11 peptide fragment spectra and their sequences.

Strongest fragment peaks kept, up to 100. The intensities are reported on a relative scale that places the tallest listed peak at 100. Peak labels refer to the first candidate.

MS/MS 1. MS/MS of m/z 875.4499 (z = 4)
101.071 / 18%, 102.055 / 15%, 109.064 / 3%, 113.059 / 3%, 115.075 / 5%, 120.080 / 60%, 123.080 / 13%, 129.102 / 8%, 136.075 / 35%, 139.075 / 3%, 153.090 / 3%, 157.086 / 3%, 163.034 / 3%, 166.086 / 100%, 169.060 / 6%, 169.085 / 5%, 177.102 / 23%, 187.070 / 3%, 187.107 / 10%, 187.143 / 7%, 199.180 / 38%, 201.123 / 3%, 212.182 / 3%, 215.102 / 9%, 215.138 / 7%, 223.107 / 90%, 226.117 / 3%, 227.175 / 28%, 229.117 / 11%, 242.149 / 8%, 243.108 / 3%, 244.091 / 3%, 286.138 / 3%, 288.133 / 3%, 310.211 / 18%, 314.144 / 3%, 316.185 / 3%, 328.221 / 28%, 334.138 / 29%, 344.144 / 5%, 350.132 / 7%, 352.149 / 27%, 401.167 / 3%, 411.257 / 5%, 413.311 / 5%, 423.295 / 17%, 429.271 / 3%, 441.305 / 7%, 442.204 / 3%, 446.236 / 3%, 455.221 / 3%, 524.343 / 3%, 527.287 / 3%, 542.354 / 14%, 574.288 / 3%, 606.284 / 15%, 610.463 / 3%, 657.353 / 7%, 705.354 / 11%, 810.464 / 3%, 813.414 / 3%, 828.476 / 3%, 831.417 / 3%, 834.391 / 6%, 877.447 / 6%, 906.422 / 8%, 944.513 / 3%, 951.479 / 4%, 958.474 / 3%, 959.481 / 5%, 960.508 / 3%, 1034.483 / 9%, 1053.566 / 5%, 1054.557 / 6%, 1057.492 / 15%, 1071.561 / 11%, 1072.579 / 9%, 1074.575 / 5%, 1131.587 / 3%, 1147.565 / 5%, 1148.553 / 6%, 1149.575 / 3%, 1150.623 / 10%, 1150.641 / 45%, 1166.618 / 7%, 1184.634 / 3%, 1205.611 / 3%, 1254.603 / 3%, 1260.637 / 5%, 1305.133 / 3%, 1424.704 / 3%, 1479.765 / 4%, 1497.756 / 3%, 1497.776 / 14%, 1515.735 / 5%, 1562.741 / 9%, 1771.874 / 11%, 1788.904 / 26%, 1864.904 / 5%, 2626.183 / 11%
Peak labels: 101.071 Q immonium | 102.055 E immonium | 120.080 F immonium | 136.075 Y immonium | 166.086 y1 | 187.070 int. AD | 187.107 int. SV | 187.143 int. IT-CO | 199.180 a2 | 201.123 int. VE-CO | 215.102 int. DV | 215.138 int. IT | 223.107 y2 | 227.175 b2 | 229.117 int. VE | 242.149 int. QI | 243.108 int. QN | 244.091 int. QD | 286.138 int. ADV | 310.211 b3-H2O | 314.144 int. QNA | 316.185 int. TIT | 328.221 b3 | 334.138 y3-H2O | 344.144 int. DVE | 350.132 int. YAD | 352.149 y3 | 401.167 int. DVEG | 413.311 a4 | 423.295 b4-H2O | 429.271 int. ITIT | 441.305 b4 | 442.204 int. QNAQ | 524.343 b5-H2O | 542.354 b5 | 810.464 b8-H2O | 828.476 b8 | 1071.561 b10 | 1479.765 b14-H2O | 1497.776 b14 | 1771.874 b16-NH3 | 1788.904 b16
Peptide candidates: {"IITITGTQDQIQNAQYLLQNSVKQYADVEGF": "90%"}
Measured neutral mass: 3497.770 Da

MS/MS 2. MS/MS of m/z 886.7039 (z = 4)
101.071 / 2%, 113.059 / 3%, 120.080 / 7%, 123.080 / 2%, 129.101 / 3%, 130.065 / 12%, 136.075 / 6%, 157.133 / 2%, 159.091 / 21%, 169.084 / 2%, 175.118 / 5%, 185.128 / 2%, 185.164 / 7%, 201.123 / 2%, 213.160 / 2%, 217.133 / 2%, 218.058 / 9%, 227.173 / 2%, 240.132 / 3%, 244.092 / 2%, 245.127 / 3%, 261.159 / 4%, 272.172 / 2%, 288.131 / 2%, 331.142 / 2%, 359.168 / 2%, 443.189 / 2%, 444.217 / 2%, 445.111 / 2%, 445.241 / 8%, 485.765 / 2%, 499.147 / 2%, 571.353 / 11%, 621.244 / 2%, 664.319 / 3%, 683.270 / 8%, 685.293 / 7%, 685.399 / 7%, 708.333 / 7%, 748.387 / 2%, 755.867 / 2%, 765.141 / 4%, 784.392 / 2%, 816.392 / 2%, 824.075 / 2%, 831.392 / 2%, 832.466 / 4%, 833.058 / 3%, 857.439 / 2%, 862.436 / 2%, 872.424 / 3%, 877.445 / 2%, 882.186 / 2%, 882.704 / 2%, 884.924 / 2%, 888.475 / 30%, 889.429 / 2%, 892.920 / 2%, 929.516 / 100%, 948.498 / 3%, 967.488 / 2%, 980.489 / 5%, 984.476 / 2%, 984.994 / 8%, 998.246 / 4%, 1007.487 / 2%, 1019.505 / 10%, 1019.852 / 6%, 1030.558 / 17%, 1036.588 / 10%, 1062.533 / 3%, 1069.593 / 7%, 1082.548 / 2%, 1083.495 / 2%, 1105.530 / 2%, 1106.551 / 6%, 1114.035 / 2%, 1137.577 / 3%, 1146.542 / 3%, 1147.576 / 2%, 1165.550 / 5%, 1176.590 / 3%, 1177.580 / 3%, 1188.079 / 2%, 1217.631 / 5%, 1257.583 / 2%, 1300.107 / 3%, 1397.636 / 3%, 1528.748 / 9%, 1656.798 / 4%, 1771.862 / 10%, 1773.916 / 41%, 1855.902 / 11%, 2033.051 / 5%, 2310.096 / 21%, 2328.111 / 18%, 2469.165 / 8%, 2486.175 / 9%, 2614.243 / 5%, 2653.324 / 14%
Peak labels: 101.071 Q immonium | 120.080 F immonium | 157.133 int. AL-CO | 159.091 W immonium | 175.118 y1 | 185.128 int. AL | 185.164 int. VI-CO | 201.123 int. IS | 213.160 int. VI | 217.133 int. PF-CO | 244.092 int. NE | 245.127 int. PF | 288.131 int. TW | 359.168 int. PFN | 485.765 b9++ | 571.353 y5 | 685.399 y6 | 708.333 b13++ | 755.867 b14-H2O++ | 832.466 y7 | 857.439 b8 | 872.424 b24+++ | 882.186 parent-H2O++++ | 892.920 b16++ | 929.516 y8 | 984.994 b18++ | 1019.505 b19-H2O++ | 1030.558 y9 | 1105.530 b21-NH3++ | 1114.035 b21++ | 1177.580 y21-H2O++ | 1257.583 b23++ | 1397.636 b13-H2O | 1528.748 b14 | 1656.798 b15 | 1855.902 b17 | 2310.096 b22-H2O | 2328.111 b22 | 2469.165 y22-H2O
Peptide candidates: {"VDKDRSGVISDNELQQALSNGTWTPFNPVTVR": "90%"}
Measured neutral mass: 3542.786 Da

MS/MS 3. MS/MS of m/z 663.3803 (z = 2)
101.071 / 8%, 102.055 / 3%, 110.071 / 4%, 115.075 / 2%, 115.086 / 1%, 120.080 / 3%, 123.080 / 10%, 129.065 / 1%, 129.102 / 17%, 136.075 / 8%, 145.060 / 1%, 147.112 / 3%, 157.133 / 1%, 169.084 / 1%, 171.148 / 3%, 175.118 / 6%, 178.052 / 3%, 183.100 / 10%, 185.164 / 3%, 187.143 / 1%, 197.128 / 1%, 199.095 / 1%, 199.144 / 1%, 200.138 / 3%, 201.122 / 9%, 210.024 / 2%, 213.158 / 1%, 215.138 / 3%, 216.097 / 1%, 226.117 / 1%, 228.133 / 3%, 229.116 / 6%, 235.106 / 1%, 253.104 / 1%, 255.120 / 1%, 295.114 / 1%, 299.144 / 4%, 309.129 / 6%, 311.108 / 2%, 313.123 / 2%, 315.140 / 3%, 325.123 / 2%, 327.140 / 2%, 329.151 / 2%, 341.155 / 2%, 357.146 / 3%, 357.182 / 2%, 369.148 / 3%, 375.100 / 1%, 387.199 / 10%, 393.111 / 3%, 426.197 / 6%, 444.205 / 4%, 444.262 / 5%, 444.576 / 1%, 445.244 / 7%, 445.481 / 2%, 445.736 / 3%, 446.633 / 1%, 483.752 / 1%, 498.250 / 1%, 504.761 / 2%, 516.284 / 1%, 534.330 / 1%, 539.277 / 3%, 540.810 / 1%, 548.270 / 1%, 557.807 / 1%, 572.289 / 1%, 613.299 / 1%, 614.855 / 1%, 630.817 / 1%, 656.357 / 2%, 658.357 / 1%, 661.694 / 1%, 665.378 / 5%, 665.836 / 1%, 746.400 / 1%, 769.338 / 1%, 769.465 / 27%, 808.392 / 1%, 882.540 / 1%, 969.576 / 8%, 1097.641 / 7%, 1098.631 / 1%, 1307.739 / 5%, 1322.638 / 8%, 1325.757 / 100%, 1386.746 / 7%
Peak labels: 101.071 Q immonium | 175.118 y1 | 201.122 a2 | 229.116 b2 | 357.182 b3 | 426.197 b4-H2O | 444.205 b4 | 539.277 b5-H2O | 540.810 y10-NH3++ | 769.465 y7 | 882.540 y8 | 969.576 y9 | 1097.641 y10
Peptide candidates: {"DIQSLPQKAAVR": "90%"}
Measured neutral mass: 1324.746 Da

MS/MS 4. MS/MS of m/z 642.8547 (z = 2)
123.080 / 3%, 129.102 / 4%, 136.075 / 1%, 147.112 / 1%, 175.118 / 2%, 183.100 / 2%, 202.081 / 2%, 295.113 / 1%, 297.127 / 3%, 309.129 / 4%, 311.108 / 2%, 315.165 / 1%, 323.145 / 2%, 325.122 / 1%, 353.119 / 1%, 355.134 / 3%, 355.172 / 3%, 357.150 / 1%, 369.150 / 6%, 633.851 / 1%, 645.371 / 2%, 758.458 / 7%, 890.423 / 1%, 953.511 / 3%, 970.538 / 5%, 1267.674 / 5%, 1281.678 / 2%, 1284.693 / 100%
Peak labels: 175.118 y1 | 202.081 b2 | 315.165 b3 | 633.851 parent-H2O++ | 758.458 y6 | 953.511 y8-NH3 | 970.538 y8 | 1284.693 parent
Peptide candidates: {"NSLPDSVQIRR": "90%"}
Measured neutral mass: 1283.695 Da

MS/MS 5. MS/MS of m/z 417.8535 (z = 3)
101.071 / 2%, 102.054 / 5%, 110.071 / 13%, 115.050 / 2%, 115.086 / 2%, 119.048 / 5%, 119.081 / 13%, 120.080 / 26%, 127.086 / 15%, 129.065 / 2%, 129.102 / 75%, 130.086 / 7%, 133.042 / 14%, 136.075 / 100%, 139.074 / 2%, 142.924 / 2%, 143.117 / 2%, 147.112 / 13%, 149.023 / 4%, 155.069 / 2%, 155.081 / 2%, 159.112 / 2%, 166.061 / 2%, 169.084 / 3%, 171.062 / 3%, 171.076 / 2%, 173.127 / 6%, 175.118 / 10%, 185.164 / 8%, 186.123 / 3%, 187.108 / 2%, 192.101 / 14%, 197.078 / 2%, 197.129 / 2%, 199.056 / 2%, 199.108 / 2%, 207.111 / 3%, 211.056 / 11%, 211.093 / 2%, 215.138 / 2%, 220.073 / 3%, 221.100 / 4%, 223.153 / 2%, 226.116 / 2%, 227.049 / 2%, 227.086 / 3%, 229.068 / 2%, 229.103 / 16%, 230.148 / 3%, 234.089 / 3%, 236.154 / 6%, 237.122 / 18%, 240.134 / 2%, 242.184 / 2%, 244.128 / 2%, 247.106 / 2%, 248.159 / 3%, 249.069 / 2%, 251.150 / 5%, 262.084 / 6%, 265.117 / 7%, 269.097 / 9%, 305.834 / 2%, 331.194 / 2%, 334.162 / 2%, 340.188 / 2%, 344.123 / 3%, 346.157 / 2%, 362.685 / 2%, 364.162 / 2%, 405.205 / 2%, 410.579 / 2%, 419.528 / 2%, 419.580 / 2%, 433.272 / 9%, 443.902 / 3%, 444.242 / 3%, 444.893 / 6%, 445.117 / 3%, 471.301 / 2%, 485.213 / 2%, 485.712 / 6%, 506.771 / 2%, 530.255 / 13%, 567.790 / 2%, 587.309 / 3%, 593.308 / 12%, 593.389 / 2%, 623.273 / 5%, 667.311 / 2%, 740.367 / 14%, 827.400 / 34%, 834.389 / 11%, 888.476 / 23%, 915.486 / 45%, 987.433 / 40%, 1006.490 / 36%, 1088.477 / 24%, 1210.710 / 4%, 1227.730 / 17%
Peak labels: 120.080 F immonium | 129.102 y1-H2O | 130.086 y1-NH3 | 133.042 C(cam) immonium | 136.075 Y immonium | 147.112 y1 | 230.148 y2-H2O | 237.122 a2 | 247.106 b2-H2O | 248.159 y2 | 265.117 b2 | 405.205 y7-H2O++ | 433.272 y4 | 485.213 y8-H2O++ | 485.712 y8-NH3++ | 593.308 y5 | 740.367 y6 | 827.400 y7 | 987.433 y8 | 1088.477 y9
Peptide candidates: {"YTC[Carbamidomethyl]SFC[Carbamidomethyl]GKTK": "99%"}
Measured neutral mass: 1250.539 Da

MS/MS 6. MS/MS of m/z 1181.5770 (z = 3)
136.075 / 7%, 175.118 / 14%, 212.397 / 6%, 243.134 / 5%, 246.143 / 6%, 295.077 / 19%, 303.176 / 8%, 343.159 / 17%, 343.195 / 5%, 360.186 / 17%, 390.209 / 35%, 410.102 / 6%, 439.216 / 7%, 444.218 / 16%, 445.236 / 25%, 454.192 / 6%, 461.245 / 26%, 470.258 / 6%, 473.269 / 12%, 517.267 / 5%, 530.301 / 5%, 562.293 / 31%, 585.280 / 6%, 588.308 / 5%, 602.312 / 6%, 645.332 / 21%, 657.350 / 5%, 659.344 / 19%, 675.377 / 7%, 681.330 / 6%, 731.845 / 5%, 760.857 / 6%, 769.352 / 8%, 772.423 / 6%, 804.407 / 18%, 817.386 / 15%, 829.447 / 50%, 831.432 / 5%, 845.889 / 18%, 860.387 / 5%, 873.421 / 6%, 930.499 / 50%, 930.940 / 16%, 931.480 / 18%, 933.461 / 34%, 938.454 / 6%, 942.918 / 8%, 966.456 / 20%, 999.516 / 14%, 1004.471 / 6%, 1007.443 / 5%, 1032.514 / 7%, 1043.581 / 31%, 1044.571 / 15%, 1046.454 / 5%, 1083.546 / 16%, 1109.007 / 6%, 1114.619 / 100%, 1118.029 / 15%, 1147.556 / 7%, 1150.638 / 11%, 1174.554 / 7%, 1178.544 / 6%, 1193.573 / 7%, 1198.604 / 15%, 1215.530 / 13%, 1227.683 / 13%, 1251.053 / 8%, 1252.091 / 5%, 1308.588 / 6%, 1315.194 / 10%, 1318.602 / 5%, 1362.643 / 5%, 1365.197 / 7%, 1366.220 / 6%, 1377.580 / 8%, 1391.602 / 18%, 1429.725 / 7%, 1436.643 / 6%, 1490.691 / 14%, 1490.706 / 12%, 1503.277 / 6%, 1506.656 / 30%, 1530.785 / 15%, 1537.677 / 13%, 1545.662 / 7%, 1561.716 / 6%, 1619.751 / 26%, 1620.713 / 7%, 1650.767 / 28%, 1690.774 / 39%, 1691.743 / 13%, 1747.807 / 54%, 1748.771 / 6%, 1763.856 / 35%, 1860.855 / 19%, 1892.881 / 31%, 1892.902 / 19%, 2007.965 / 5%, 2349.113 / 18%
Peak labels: 175.118 y1 | 295.077 b2 | 343.159 int. EVN | 343.195 int. AITG | 410.102 b3 | 517.267 y4 | 588.308 y5 | 659.344 y6 | 772.423 y7 | 829.447 y8 | 930.499 y9 | 942.918 b16++ | 999.516 y19++ | 1043.581 y10 | 1083.546 y30+++ | 1114.619 y11 | 1227.683 y12 | 1315.194 y25++ | 1377.580 b11 | 1530.785 y15 | 1545.662 b13 | 1561.716 b29-H2O++
Peptide candidates: {"M[Oxidation]M[Oxidation]DEFEVNIHVPAPELQSDTIAITGLAANLDR": "99%"}
Measured neutral mass: 3541.709 Da

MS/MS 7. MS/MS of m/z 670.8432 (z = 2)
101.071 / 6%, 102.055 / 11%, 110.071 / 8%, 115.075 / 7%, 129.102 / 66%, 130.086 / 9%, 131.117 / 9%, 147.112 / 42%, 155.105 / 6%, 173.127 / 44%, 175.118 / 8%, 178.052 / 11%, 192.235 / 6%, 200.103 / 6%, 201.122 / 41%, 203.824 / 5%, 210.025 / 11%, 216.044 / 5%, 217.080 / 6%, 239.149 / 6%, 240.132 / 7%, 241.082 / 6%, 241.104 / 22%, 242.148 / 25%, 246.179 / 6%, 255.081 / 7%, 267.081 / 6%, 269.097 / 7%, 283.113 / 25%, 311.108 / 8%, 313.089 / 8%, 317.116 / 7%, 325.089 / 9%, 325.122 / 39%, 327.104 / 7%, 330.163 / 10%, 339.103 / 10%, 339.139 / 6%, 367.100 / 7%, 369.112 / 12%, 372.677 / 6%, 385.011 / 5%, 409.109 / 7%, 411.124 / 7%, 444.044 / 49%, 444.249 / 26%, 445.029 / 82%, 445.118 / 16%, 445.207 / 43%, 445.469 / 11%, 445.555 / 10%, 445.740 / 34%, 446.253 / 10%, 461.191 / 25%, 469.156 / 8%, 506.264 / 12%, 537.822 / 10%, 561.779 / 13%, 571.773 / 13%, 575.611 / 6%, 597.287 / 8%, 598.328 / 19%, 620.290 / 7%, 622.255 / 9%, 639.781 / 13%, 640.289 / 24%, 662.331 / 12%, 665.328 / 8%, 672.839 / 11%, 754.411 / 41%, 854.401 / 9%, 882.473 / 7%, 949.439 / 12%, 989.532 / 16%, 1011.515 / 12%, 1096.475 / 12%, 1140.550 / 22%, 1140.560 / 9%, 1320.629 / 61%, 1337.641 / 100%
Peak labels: 101.071 Q immonium | 102.055 E immonium | 110.071 H immonium | 129.102 y1-H2O | 130.086 y1-NH3 | 147.112 y1 | 173.127 a2 | 201.122 b2 | 246.179 y2 | 330.163 b3 | 506.264 y9++ | 561.779 y10-H2O++ | 598.328 y5 | 662.331 parent-NH3++ | 754.411 y7 | 882.473 y8 | 1011.515 y9 | 1140.560 y10
Peptide candidates: {"SLEEQGVTHNVK": "99%"}
Measured neutral mass: 1339.672 Da

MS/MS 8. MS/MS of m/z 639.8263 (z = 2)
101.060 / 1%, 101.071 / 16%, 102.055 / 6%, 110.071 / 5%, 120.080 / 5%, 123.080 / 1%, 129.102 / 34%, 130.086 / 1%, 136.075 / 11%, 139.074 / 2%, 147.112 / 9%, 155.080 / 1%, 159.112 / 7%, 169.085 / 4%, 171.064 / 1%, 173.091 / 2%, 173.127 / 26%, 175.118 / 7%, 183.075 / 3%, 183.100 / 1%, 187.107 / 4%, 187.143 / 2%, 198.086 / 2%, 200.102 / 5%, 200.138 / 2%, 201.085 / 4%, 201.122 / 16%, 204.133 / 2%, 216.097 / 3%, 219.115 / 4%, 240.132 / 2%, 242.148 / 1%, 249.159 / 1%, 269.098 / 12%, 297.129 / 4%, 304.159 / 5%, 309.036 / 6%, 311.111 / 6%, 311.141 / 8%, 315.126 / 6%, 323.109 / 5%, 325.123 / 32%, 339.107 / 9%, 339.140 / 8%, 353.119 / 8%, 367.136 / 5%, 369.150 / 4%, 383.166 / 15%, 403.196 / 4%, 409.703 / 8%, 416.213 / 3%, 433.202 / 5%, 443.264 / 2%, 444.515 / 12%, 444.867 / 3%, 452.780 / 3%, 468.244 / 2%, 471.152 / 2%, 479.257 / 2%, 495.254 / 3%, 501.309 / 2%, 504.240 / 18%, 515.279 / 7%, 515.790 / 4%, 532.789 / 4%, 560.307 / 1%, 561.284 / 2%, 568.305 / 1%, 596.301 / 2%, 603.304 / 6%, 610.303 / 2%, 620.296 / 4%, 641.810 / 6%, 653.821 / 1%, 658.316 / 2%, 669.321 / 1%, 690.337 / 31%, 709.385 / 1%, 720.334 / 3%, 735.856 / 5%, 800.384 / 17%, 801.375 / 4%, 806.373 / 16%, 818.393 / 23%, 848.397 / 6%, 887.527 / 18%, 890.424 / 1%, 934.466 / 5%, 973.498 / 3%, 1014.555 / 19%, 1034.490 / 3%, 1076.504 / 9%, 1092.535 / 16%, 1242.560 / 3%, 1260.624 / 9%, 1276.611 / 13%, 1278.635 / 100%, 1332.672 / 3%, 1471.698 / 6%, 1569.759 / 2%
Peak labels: 159.112 a2 | 175.118 y1 | 187.107 b2 | 596.301 y11++ | 620.296 y6 | 806.373 y7 | 934.466 y8 | 1092.535 y10 | 1278.635 parent
Peptide candidates: {"SVGTKWDVSGSR": "90%"}
Measured neutral mass: 1277.638 Da

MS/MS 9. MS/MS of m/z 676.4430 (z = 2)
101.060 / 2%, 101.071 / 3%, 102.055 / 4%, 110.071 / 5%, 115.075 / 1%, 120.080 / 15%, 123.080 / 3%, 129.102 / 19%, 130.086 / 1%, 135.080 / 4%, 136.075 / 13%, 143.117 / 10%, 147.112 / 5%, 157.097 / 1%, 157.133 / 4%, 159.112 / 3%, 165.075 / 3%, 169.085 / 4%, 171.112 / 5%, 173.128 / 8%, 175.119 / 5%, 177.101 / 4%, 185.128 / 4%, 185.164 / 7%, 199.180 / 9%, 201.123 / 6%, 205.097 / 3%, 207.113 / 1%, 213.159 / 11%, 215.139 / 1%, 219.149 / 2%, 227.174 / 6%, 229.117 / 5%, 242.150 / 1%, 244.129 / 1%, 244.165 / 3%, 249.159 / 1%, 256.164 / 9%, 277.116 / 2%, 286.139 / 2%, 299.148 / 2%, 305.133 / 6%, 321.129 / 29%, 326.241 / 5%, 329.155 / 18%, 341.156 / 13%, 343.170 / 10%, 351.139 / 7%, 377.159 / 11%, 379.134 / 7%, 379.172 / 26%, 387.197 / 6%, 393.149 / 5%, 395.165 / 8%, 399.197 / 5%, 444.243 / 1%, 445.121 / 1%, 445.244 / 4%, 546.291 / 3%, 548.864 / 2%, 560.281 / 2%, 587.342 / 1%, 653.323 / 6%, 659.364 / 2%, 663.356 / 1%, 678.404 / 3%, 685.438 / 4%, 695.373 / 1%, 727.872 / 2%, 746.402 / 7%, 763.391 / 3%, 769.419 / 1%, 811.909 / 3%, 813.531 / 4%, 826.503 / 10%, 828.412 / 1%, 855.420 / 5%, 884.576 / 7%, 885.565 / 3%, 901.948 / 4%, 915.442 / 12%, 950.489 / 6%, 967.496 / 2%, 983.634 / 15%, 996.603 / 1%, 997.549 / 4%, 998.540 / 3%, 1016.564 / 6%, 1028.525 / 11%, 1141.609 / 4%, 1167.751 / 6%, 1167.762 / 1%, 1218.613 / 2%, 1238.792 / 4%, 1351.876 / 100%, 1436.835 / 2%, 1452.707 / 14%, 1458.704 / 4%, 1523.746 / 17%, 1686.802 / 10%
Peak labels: 101.071 Q immonium | 157.133 a2 | 175.119 y1 | 185.128 b2 | 256.164 b3 | 548.864 y10++ | 685.438 y6 | 813.531 y7 | 884.576 y8 | 983.634 y9 | 1167.762 y11 | 1238.792 y12 | 1351.876 parent
Peptide candidates: {"LAAIVAKQVLLGR": "90%"}
Measured neutral mass: 1350.871 Da

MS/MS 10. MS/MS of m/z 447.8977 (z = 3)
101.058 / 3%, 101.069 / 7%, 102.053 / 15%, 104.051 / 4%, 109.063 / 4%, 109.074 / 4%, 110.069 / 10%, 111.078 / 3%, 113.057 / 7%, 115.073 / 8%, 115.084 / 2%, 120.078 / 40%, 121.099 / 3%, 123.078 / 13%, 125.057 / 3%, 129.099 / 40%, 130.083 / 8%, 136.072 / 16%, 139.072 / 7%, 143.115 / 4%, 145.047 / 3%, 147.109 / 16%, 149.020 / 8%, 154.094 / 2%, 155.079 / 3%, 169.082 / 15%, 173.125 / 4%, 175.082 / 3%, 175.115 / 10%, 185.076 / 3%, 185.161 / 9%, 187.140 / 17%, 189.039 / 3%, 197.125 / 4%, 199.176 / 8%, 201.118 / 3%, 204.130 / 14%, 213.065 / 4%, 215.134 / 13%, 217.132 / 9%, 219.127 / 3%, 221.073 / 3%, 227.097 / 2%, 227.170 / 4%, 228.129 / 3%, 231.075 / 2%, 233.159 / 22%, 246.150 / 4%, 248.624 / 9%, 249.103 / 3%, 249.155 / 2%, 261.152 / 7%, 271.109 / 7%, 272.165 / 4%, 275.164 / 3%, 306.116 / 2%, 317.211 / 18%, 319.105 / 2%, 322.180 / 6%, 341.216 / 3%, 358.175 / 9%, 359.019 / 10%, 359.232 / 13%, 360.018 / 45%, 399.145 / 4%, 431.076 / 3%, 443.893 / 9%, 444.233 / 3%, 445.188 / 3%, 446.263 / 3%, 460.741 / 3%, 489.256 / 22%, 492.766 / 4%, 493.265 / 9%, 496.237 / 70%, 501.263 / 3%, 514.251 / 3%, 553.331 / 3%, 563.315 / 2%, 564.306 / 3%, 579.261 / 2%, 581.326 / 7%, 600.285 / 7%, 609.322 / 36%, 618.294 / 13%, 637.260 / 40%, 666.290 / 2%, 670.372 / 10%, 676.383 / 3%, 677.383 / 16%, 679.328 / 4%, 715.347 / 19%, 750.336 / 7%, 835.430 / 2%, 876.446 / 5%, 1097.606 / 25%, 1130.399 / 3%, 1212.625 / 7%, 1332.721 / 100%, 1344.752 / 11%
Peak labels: 101.069 Q immonium | 102.053 a1 | 104.051 M immonium | 175.115 y1 | 358.175 y6++ | 496.237 b5-H2O | 514.251 b5 | 600.285 y5-H2O | 609.322 b6-H2O | 618.294 y5 | 715.347 y6 | 1212.625 y11
Peptide candidates: {"ESIPSLPQSPMR": "90%"}
Measured neutral mass: 1340.671 Da

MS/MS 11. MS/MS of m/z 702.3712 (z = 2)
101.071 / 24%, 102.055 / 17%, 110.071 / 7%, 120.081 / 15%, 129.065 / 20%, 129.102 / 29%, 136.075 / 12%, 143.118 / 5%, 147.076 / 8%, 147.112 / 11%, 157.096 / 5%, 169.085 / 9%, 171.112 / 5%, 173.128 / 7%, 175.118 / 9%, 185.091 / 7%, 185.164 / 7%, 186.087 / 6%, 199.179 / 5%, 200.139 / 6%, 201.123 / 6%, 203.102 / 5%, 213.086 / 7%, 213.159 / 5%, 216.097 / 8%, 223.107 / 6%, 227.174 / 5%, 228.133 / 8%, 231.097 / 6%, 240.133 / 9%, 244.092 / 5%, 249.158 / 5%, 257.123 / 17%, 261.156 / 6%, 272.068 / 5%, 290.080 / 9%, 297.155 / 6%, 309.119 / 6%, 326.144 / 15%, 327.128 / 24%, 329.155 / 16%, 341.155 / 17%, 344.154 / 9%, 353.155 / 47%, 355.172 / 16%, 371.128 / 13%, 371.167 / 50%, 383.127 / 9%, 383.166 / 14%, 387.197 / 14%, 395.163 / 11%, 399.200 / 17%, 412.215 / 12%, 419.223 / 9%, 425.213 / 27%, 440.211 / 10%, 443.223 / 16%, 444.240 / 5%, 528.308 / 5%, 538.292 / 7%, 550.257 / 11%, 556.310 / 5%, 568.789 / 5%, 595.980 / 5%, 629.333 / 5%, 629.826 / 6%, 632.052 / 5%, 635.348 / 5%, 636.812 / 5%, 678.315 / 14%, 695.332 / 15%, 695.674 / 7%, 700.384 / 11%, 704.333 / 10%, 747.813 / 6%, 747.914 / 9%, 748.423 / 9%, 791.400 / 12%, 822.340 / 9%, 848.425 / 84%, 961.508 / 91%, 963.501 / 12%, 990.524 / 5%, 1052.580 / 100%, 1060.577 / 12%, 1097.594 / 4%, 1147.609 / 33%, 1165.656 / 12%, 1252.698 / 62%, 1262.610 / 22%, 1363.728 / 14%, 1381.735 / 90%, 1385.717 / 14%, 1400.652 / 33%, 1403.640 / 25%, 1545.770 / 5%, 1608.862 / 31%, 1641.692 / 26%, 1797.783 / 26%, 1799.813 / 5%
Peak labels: 101.071 a2 | 129.065 b2 | 129.102 y1-H2O | 147.112 y1 | 257.123 b3 | 261.156 y2 | 326.144 b4-H2O | 327.128 b4-NH3 | 344.154 b4 | 387.197 y7-H2O++ | 419.223 y4 | 425.213 b5-H2O | 443.223 b5 | 528.308 a6 | 538.292 b6-H2O | 550.257 y5 | 556.310 b6 | 629.333 y12-H2O++ | 629.826 y12-NH3++ | 678.315 y6 | 791.400 y7 | 848.425 y8 | 961.508 y9 | 1060.577 y10 | 1147.609 y11
Peptide candidates: {"AGQSVIGLQMGTNK": "99%"}
Measured neutral mass: 1402.728 Da

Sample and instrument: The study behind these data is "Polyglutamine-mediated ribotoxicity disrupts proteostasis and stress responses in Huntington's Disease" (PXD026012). Species in the dataset: Homo sapiens and Mus musculus. The proteins had been digested by trypsin. Note that fragments of known charge are reported as if singly charged.